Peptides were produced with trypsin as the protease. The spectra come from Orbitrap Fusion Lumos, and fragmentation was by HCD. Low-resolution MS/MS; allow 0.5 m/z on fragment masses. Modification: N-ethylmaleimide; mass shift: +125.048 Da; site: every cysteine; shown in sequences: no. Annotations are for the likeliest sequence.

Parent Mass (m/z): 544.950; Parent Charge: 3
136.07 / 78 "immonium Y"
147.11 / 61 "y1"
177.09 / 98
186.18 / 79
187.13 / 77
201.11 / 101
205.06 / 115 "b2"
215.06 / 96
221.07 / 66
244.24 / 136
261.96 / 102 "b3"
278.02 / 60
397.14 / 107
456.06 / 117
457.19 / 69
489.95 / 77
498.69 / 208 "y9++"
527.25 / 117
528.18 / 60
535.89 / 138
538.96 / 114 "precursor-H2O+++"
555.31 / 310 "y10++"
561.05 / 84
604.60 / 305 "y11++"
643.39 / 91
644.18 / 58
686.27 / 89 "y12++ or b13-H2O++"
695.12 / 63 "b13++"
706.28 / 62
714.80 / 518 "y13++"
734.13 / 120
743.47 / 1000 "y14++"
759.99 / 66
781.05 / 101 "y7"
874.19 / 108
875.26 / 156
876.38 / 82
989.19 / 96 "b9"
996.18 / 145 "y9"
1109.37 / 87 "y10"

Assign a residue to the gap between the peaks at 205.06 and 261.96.
A residue mass of 57.02, that of glycine (G), matches the observed gap of 56.90.

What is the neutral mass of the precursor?
Computed: 1631.828 Da. Method: (m/z − 1.00728) × 3.

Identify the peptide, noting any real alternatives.
FGGYVLSQHELGTPK (0.99)

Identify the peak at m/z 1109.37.
The peak at m/z 1109.37 belongs to y10, i.e. the last 10 residues (LSQHELGTPK), charge 1+.

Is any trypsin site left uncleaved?
The peptide contains none.